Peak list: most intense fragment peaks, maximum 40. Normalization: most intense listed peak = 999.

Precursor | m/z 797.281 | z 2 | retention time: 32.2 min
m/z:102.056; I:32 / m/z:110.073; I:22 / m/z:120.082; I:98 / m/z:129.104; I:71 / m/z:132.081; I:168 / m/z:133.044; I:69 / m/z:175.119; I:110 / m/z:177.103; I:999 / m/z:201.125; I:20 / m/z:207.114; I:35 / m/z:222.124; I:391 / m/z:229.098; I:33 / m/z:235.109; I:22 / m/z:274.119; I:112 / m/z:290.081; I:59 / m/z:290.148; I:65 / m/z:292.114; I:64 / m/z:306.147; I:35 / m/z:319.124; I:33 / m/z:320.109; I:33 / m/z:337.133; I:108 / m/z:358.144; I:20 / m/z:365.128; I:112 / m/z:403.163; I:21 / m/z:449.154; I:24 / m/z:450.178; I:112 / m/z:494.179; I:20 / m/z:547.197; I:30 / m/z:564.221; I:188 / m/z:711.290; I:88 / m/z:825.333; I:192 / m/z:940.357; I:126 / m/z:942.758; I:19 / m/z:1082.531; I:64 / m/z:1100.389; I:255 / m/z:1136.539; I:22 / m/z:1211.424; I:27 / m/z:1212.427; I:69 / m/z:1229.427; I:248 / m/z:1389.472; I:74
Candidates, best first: {"(cam)-FC(cam)EC(cam)DNFNC(cam)DR": "85%", "none of these": "15%"}
Modified residues: carbamidomethylation on the N-terminus, carbamidomethylation on C2, carbamidomethylation on C4 and carbamidomethylation on C9
Monoisotopic mass: 1592.5442 Da
Intensity explained: 70%
Bonds covered: 10 of 10
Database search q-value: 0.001
Neutral mass: 1592.547 Da
Fragment ions: 175.119 -> y1; 290.148 -> y2; 450.178 -> y3; 564.221 -> y4; 711.290 -> y5; 825.333 -> y6; 940.357 -> y7; 1100.389 -> y8; 1229.427 -> y9; 1389.472 -> y10; 365.128 -> b2; 547.197 -> y4-NH3; 1211.424 -> y9-H2O; 177.103 -> a1; 337.133 -> a2; 290.081 -> int. C(cam)E; 102.056 -> imm E; 120.082 -> imm F; 133.044 -> imm C(cam)

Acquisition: The sample was obtained from Homo sapiens. Recorded for this sample: material: brain tumor tissue; clinical group: meningioma. The protein sample was treated with trypsin for digestion. Which instrument and fragmentation? Q Exactive and HCD.